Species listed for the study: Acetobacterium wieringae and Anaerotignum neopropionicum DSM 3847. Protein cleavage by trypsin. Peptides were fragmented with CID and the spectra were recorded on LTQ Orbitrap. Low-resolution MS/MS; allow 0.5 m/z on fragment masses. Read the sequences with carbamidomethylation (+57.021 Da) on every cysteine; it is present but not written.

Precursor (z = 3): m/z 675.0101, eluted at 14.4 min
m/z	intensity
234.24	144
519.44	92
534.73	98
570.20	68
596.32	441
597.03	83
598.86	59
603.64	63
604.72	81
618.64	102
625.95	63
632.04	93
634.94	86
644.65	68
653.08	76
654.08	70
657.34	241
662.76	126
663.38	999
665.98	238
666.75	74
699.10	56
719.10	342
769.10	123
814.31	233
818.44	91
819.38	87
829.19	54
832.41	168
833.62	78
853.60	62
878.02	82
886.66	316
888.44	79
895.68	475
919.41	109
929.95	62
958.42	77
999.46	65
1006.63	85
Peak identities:
234.24,y2+ +SK
519.44,y5+ +AVD
618.64,y6+ +V
818.44,y8+ +VT
919.41,y9+ +T
1006.63,y10+ +S
596.32,y12++ +GK
769.10,y15++ +TED
832.41,b7+
603.64,b11++
653.08,b12++ +V
895.68,b17++
570.20,b5-H2O+
814.31,b7-H2O+
999.46,b9-H2O+
829.19,b16-H2O++
886.66,b17-H2O++
929.95,b18-H2O++
Best candidate: ETQKTEDGKSTVTVAVDSK
Probability correct: 99%
Modified residues: none | Elemental formula: C83H143N23O35 | Intensity explained: 46% | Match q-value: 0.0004 | Taxon: Anaerotignum neopropionicum | Neutral mass: 2022.008 Da | Residues whose order the peaks leave open: E1-K4, T5-D7, G8-K9, A15-D17, S18-K19